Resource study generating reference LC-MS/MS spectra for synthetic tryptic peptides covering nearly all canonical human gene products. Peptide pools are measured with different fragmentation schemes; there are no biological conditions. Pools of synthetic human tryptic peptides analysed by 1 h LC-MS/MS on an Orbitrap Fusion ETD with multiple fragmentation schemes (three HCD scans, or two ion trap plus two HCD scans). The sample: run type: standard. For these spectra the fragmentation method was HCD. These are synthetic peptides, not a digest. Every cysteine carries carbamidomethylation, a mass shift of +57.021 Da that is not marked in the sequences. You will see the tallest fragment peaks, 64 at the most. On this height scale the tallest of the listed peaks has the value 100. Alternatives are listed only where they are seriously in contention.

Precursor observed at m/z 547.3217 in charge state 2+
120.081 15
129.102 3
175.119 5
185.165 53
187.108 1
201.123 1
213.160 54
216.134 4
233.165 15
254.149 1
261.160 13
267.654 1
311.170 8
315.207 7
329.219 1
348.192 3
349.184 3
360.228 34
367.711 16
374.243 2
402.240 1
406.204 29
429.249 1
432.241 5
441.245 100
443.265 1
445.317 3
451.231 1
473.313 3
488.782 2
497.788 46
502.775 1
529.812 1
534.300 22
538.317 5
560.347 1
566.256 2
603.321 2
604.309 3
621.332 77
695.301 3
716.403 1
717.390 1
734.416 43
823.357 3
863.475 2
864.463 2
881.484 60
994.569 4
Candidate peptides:
1. VLFLSKGSSR [99%]
Elemental formula: C49H84N14O14
Theoretical neutral mass: 1092.6291 Da
Intensity explained: 96%
Cleavages seen: 8 of 9
Neutral mass: 1092.629 Da
Order not shown by the fragments: none
Peak assignments: y1+ +R 175.119, y3+ +SS 349.184, y4+ +G 406.204, y5+ +K 534.300, y5++ 267.654, y6+ +S 621.332, y6++ 311.170, y7+ +L 734.416, y7++ 367.711, y8+ +F 881.484, y8++ 441.245, y9+ +L 994.569, y9++ 497.788, b2+ +VL 213.160, b3+ +F 360.228, b4+ +L 473.313, b5+ +S 560.347, y6-H2O+ 603.321, y6-NH3+ 604.309, y7-H2O+ 716.403, y7-NH3+ 717.390, y8-H2O+ 863.475, y8-NH3+ 864.463, y8-H2O++ 432.241, y9-H2O++ 488.782, a2+ 185.165, a4+ 445.317, parent-H2O++ 538.317, internal-LS 201.123, internal-SK 216.134, internal-LF-CO 233.165, internal-LF 261.160, internal-LSK 329.219, internal-FLS 348.192, internal-LFL 374.243, Imm-F 120.081